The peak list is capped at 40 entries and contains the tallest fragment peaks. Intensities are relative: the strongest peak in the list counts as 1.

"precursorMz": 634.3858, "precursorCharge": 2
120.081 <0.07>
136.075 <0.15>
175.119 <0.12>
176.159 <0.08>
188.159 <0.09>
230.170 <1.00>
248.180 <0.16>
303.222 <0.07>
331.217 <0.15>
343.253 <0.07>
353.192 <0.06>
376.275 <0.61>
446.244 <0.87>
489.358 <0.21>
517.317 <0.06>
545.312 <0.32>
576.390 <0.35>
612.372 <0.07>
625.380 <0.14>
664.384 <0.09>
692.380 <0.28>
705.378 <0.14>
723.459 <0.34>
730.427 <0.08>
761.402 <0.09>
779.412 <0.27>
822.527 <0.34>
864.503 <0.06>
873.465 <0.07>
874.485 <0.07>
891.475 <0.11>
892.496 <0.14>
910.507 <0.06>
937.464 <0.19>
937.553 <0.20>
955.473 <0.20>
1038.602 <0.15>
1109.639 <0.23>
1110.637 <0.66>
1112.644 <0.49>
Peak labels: y1 376.275; y2 489.358; y3 576.390; y4 723.459; y5 822.527; y6 937.553; b1 331.217; b2 446.244; b3 545.312; b4 692.380; b5 779.412; b6 892.496; b5-H2O 761.402; b6-H2O 874.485; a1 303.222; a3 517.317; a4 664.384; a6 864.503; parent-H2O(2+) 625.380; imm(F) 120.081; cleaved tag 230.170
Interpretation: [+229.1629]-TDVFSLK[+229.1629] [firm, 99%]
Backbone bonds with an ion: 6 of 6
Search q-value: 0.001
Observed mass: 1266.757 Da
Order not fixed by the main ion series: none

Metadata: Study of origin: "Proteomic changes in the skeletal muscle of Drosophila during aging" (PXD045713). Sampled organism(s): Drosophila melanogaster. Enzymatic digestion was performed using trypsin. MS/MS on Orbitrap Fusion, fragmentation by HCD.